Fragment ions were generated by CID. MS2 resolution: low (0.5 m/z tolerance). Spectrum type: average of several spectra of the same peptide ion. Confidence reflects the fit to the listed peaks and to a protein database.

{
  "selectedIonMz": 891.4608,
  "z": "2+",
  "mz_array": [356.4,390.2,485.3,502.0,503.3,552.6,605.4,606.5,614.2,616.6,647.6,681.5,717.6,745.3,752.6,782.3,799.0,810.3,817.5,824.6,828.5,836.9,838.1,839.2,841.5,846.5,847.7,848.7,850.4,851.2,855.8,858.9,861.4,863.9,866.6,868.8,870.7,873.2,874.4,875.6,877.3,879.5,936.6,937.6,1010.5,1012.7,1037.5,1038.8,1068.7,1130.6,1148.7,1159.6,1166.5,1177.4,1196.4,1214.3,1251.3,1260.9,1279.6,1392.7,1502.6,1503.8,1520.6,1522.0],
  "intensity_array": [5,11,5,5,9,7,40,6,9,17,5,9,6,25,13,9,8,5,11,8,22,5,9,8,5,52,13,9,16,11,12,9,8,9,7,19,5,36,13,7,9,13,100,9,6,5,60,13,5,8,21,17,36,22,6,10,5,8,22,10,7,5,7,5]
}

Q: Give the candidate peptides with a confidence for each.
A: {"M(ox)LEILETPSFPFVSR": 0.99}

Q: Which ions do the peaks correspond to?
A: b3 = 390.2, b4-H2O = 485.3, b4 = 503.3, y5 = 605.4, y5+i = 606.5, b6 = 745.3, y6 or y13-H2O(2+) = 752.6, b7-H2O = 828.5, b7 = 846.5, y8 = 936.6, y8+i = 937.6, y9 = 1037.5, b10-H2O = 1159.6, y10 = 1166.5, b10 = 1177.4, y11 = 1279.6, y12 = 1392.7, b13-H2O = 1502.6, b13 = 1520.6

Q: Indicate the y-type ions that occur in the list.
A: y5, y8, y9, y10, y11 and y12.

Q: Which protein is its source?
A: Tuberous sclerosis 2 protein homolog (tsc2, Q9UUG9), residues 590 to 604.

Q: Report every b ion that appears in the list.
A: b3, b4, b6, b7, b10 and b13.